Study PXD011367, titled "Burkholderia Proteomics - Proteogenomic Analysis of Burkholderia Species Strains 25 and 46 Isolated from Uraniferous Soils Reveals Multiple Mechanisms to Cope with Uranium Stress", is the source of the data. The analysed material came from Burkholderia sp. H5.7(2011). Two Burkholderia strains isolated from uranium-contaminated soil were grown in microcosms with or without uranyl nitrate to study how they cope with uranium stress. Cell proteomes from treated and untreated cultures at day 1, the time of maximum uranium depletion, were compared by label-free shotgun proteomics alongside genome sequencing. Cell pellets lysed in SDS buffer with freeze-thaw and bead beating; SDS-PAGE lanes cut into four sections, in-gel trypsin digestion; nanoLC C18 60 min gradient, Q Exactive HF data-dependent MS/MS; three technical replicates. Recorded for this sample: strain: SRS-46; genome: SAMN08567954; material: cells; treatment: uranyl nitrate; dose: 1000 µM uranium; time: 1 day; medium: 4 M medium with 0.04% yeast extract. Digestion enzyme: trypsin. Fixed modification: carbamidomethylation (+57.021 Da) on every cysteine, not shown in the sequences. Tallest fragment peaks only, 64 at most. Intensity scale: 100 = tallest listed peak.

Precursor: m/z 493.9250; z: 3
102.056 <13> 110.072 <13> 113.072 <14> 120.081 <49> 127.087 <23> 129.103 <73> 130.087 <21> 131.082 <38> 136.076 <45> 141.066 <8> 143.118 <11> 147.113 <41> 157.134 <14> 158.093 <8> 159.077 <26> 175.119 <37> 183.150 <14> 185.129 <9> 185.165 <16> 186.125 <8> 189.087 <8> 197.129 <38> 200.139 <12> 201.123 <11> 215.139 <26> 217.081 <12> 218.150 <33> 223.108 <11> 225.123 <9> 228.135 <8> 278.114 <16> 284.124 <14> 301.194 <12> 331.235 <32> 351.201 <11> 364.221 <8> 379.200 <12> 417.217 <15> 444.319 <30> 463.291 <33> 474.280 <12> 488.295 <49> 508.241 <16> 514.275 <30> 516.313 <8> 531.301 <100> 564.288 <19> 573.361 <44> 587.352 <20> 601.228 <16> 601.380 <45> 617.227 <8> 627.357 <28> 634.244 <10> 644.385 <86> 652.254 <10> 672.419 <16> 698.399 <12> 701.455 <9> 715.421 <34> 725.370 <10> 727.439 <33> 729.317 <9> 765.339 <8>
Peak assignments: 175.119: y(1), 474.280: y(3), 531.301: y(4), 644.385: y(5), 715.421: y(6), 159.077: b(2), 652.254: b(6), 765.339: b(7), 158.093: y(1)-NH3, 514.275: y(4)-NH3, 627.357: y(5)-NH3, 698.399: y(6)-NH3, 141.066: b(2)-H2O, 634.244: b(6)-H2O, 131.082: a(2), 102.056: imm. E, 136.076: imm. Y
Candidate: GTSEYNLALGQK(+43.01)R
Confidence: probable, 90%
Theoretical neutral mass: 1478.7478 Da; Mass error: +3.7 ppm; Bonds covered: 7 of 12